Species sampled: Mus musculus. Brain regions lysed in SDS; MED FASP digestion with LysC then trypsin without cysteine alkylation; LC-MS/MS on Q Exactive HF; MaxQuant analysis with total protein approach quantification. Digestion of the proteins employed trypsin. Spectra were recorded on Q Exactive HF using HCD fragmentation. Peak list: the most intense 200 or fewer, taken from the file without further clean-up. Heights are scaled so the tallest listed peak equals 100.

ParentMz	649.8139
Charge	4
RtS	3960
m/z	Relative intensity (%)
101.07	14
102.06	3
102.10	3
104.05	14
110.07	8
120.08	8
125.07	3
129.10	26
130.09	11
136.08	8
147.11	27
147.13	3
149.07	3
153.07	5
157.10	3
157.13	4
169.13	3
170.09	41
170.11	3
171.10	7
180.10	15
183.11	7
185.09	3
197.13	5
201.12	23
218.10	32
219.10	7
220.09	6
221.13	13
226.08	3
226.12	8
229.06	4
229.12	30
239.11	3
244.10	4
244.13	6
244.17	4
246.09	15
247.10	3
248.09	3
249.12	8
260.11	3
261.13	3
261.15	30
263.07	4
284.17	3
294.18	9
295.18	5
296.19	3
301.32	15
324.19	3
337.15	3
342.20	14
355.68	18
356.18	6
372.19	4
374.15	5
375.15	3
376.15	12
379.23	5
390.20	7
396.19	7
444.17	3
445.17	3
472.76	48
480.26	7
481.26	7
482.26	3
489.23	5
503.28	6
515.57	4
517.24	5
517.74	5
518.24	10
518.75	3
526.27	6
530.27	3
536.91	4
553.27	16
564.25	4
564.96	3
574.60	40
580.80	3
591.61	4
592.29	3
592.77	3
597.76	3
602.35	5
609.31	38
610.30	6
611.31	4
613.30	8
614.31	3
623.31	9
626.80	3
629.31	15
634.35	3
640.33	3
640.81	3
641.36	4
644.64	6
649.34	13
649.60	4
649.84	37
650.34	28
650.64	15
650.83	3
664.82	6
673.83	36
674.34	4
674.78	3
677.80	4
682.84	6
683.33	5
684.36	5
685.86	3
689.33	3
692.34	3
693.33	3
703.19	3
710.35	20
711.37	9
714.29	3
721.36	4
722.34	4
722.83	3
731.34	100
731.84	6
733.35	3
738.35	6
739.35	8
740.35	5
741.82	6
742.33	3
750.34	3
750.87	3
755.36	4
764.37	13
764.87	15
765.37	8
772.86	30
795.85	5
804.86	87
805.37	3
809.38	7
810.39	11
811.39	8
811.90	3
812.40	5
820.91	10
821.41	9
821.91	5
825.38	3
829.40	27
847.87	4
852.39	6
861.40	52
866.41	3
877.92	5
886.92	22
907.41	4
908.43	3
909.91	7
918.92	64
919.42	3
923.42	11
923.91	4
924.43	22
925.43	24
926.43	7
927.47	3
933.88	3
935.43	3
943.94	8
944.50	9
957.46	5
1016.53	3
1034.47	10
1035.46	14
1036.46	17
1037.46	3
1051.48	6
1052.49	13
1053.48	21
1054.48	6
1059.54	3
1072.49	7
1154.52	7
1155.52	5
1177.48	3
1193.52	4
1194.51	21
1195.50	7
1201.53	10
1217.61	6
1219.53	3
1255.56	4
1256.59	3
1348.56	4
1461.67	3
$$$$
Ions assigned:
* 147.11 = y1
* 284.17 = y2
* 526.27 = y5
* 613.30 = y6
* 710.35 = y7
* 355.68 = y7++
* 825.38 = y8
* 1051.48 = y18++
* 249.12 = b2
* 396.19 = b3
* 682.84 = b11++
* 764.37 = b12++
* 820.91 = b13++
* 943.94 = b15++
* 129.10 = y1-H2O
* 130.09 = y1-NH3
* 692.34 = y7-H2O
* 693.33 = y7-NH3
* 1052.49 = y10-NH3
* 923.42 = y16-H2O++
* 812.40 = b7-H2O
* 673.83 = b11-H2O++
* 755.36 = b12-H2O++
* 877.92 = b14-NH3++
* 935.43 = b15-NH3++
* 221.13 = a2
* 104.05 = immonium M
* 110.07 = immonium H
* 120.08 = immonium F
* 136.08 = immonium Y
* 356.18 = y7++ iso1
* 614.31 = y6 iso1
* 674.34 = b11-H2O++ iso1
* 764.87 = b12++ iso1
* 765.37 = b12++ iso2
* 821.41 = b13++ iso1
* 821.91 = b13++ iso2
Leading candidate: TFFVHTPNRTYYLMDPSGNAHK
Confidence: good, 90%
Mods: none; Theoretical neutral mass: 2595.2329 Da; Precursor mass error: -2.5 ppm; Intensity explained: 19%; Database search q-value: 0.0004; Measured neutral mass: 2595.226 Da
Likely interfering peptide: LDLM(ox)DEGTDARDVLENK (3+, m/z 650.64): b2 229.12, y2 261.15, b3 342.20, y3 390.20, b4 489.23, y4 503.28, y5 602.35, y9 1059.54, y11 1217.61, b12 1348.56, y13 1461.67